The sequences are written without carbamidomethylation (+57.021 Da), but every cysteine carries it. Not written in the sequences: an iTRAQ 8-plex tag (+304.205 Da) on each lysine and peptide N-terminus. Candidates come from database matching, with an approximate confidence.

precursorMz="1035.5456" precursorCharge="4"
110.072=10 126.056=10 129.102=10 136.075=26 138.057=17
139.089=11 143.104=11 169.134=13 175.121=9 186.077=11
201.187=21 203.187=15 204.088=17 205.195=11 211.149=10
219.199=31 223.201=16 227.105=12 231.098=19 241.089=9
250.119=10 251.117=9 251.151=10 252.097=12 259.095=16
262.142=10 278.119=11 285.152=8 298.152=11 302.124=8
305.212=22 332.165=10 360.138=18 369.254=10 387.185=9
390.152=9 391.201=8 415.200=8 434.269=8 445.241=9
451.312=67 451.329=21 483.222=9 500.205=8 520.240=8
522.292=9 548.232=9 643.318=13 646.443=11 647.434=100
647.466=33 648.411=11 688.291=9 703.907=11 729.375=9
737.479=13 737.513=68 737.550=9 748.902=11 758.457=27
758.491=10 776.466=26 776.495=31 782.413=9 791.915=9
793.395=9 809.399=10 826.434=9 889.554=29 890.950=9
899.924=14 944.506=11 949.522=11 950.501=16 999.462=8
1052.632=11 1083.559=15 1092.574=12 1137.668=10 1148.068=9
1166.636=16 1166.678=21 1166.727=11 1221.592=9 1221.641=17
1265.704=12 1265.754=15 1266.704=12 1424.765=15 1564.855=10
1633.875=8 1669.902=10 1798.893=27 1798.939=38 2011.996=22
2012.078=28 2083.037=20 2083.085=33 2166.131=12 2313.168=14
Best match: KPTSDEGTASSEVNATEEMSTLVNYIEPVK, 99%
Molecular formula: C157[13C]21H292N43[15N]3O63S | Theoretical neutral mass: 4138.1396 Da | Intensity explained: 47% | Cleavages seen: 19 of 29 | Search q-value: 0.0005 | Protein match: 1-phosphatidylinositol 4,5-bisphosphate phosphodiesterase (PLCB3, A0ABI8ANY7) | Residues the ladder does not order: P2-D5, G7-T8, A9-S10, V13-N14, M19-L22, P28-V29
Explained peaks: Imm-Y (136.075) | int(TE) (231.098) | int(EE) (259.095) | tag ion (305.212) | int(TEE) (360.138) | b1++ (369.254) | int(NYI) (391.201) | y1 (451.312) | int(NYIE) (520.240) | y3 (647.434) | b1 (737.513) | y4-H2O (758.457) | y4 (776.495) | b10++ (791.915) | b11-H2O++ (826.434) | y5 (889.554) | b12-H2O++ (890.950) | y6 (1052.632) | b16-H2O++ (1083.559) | b16++ (1092.574) | b5 (1137.668) | b17-H2O++ (1148.068) | y7 (1166.678) | b18++ (1221.592) | y8 (1265.754) | b6 (1266.704) | b8 (1424.765) | b10-H2O (1564.855) | b11 (1669.902) | b12 (1798.939) | b14 (2012.078) | b15 (2083.085) | b16-H2O (2166.131) | b17 (2313.168)

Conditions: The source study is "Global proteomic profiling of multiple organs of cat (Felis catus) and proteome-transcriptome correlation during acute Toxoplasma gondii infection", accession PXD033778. Sample: Felis catus. Sample conditions: time: 7 days post-infection. The sample was digested using trypsin. Measured on TripleTOF 5600.